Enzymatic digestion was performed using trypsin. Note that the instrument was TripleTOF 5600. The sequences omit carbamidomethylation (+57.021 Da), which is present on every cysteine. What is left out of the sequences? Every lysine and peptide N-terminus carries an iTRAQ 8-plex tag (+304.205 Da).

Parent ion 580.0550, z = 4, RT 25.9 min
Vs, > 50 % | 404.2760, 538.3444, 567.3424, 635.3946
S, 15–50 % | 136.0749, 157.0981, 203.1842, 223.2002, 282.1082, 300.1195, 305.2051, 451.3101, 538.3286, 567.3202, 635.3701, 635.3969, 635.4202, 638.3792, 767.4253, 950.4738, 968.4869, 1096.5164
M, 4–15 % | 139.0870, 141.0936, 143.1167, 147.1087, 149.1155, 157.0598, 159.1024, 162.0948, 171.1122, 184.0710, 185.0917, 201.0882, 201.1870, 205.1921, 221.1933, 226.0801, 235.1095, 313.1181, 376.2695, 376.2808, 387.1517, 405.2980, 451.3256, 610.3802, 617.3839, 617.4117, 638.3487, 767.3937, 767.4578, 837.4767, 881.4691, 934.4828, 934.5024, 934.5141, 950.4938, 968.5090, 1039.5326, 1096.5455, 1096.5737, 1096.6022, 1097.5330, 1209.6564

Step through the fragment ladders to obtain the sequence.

In neutral form, the 4+ precursor at m/z 580.0550 has a mass of 2316.191 Da.

Series: y; read from: C-terminus; start: water plus a proton (19.018):
y1 451.3256: +432.3078 = K(+304.21)
y2 538.3444: +87.0188 = S
y3 635.3969: +97.0525 = P
y ion 934.5141: +299.1172 = an unread stretch
What remains between the final y ion and the whole peptide (MH+)? 1382.68 = an unread stretch

We read the b series from the N-terminus, starting from a proton (1.007):
b1 404.2760: +403.2687 = V with the terminal +304.21
b2 567.3424: +163.0664 = Y
b3 638.3792: +71.0368 = A
b4 767.4253: +129.0461 = E
b5 881.4691: +114.0438 = N
b6 968.5090: +87.0399 = S
b7 1039.5326: +71.0236 = A
b8 1096.5455: +57.0129 = G

b 1096.5455 plus y 934.5141 differs from the neutral mass plus two protons by 287.15 = possibly M + R, or T + W (order not shown)

So far the sequence reads VYAENSAG<287.15><299.1172>PSK, with masses in place of the unread parts.

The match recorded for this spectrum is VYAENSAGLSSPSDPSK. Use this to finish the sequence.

Gap 287.15 -> LSS (287.148)
Gap 299.1172 -> PSD (299.112)
The peptide's calculated mass is 2316.206 Da.

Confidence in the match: 0.99
What each peak is:
ion	m/z
immonium Y	136.0749
GL-CO internal	143.1167
SP-CO internal	157.0981
GL internal	171.1122
SP internal	185.0917
AE internal	201.0882
YA internal	235.1095
PSD-H2O internal	282.1082
PSD internal	300.1195
a1	376.2808
SPSD internal	387.1517
b1	404.2760
y1	451.3256
y2	538.3444
b2	567.3424
a3	610.3802
y3-H2O	617.3839
y3	635.3969
b3	638.3792
y13-NH3++	767.3937
b4	767.4253
y5	837.4767
b5	881.4691
y6	934.5141
b6-H2O	950.4938
b6	968.5090
b7	1039.5326
b8	1096.5455
b9	1209.6564